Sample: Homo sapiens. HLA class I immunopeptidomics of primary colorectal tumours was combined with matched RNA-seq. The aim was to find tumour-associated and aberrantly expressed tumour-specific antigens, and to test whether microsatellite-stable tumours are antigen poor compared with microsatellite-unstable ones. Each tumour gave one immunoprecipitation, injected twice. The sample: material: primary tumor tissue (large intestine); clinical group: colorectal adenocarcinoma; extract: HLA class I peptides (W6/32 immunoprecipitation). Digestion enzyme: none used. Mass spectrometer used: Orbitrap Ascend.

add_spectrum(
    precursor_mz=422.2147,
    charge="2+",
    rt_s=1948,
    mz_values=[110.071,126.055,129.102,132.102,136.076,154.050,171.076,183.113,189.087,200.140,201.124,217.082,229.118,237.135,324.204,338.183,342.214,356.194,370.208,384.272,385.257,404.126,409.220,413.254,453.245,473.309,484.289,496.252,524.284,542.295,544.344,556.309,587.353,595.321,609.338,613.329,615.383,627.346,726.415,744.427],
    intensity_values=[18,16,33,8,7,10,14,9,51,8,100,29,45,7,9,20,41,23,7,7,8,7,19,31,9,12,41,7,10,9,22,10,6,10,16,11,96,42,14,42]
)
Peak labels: y1 +L at 132.102, y3 +HS at 356.194, y5 +TV at 556.309, y6 +A at 627.346, b2 +SE at 217.082, y2-H2O at 201.124, y3-H2O at 338.183, y6-H2O at 609.338, a2 at 189.087, internal-ATVH at 409.220, immonium H at 110.071
Top hit: SEATVHSL (confidence 99%)
Formula: C35H58N10O14
Calculated mass: 842.4134 Da
Intensity explained: 38%
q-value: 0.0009
Precursor neutral mass: 842.415 Da
Order not shown by the fragments: S1-E2, T4-V5, H6-S7